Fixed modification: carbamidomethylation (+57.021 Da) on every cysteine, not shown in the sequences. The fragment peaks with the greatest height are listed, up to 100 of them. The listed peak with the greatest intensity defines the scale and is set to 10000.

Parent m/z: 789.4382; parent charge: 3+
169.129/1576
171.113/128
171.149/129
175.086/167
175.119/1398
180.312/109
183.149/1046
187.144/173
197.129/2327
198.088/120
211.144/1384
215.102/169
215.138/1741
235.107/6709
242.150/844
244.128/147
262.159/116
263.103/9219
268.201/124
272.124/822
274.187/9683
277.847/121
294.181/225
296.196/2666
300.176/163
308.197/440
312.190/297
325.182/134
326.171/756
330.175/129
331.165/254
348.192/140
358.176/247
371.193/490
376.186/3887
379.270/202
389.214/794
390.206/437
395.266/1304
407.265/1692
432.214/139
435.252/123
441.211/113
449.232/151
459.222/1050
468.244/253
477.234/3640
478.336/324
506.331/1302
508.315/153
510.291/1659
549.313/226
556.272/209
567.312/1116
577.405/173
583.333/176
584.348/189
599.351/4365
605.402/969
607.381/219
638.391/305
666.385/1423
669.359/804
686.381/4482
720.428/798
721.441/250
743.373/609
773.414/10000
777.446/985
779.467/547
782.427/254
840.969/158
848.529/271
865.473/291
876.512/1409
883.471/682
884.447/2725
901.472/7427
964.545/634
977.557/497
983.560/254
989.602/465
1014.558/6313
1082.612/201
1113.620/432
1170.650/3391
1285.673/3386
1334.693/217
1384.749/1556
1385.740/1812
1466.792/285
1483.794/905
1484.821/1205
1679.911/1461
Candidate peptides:
#1 DFLTPLPVVVDGVIQSSPIDVR 0.99
Molecular formula: C108H176N26O33
Theoretical neutral mass: 2365.2893 Da
Precursor mass error: +1.5 ppm
Explained intensity: 83%
Cleavages seen: 15 of 21
Protein: Actin-related protein 3 (SMACR_02441, A0A8S8ZND9)
Protein's organism: Sordaria macrospora
Measured neutral mass: 2365.293 Da
Peptide ends: one end was not made by the enzyme
Fragment annotation:
175.119,y1
183.149,int PL-CO
187.144,int LT-CO
197.129,int PV
211.144,int PL
215.102,int VD
215.138,int LT
235.107,a2
242.150,int IQ
263.103,b2
272.124,int VDG
274.187,y2
294.181,int LTP-H2O
296.196,int PVV
300.176,y5^2
308.197,int PLP
312.190,int LTP
326.171,int PID
348.192,a3
358.176,b3-H2O
371.193,int VVDG
376.186,b3
389.214,y3
395.266,int PVVV
407.265,int PLPV
459.222,b4-H2O
477.234,b4
506.331,int PLPVV
510.291,int PVVVD
556.272,b5-H2O
567.312,int PVVVDG
599.351,y5
605.402,int PLPVVV
669.359,b6-H2O
686.381,y6
773.414,y7
865.473,b8-H2O
884.447,y8-NH3
901.472,y8
964.545,b9-H2O
1014.558,y9
1113.620,y10
1170.650,y11
1285.673,y12
1384.749,y13
1466.792,y14-NH3

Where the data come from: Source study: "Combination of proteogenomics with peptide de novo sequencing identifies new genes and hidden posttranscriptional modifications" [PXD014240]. Taxonomy: Sordaria macrospora. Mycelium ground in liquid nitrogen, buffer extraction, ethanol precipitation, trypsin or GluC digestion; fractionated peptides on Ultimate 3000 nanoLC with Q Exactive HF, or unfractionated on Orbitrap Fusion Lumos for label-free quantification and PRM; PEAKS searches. Sample conditions: strain: R19027 (wild type); genotype: wild type; genome: PRJNA391581; material: mycelium; time: 7 days; medium: BMM liquid medium; method: trypsin digestion, pH 8. Enzymatic digestion was performed using trypsin.